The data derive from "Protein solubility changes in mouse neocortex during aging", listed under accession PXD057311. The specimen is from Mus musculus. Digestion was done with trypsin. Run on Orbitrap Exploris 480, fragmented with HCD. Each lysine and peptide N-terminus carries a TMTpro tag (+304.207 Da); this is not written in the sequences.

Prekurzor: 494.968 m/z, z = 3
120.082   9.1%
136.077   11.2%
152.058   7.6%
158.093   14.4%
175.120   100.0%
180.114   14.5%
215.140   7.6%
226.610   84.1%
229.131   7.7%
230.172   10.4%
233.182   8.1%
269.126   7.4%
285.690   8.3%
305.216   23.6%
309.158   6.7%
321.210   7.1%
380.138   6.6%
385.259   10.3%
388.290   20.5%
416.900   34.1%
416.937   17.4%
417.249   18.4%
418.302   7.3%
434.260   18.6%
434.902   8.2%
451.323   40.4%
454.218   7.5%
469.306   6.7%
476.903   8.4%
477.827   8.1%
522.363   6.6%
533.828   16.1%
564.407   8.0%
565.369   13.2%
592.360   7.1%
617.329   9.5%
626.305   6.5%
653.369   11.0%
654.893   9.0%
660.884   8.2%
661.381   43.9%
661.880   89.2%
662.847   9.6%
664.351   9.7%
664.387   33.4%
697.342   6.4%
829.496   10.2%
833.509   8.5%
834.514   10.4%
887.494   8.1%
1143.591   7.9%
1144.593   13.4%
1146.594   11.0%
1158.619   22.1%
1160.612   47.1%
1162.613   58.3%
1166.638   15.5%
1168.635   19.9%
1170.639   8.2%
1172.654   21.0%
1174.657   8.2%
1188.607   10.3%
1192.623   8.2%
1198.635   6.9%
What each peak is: 175.12 (y1); 417.25 (y3); 617.33 (y5); 434.26 (b1); 469.31 (b3(2+)); 533.83 (b4(2+)); 654.89 (b6(2+)); 158.09 (y1-17); 305.22 (cleaved tag)
Sequence: EKAEIER
ID confidence: fairly high
Competing matches: none close
Formula: C52[13C]14H113N13[15N]4O20; Monoisotopic mass: 1481.8699 Da; Share of listed intensity explained: 19%; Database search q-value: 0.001; Protein's organism: Mus musculus; Residues whose order the peaks leave open: I5-E6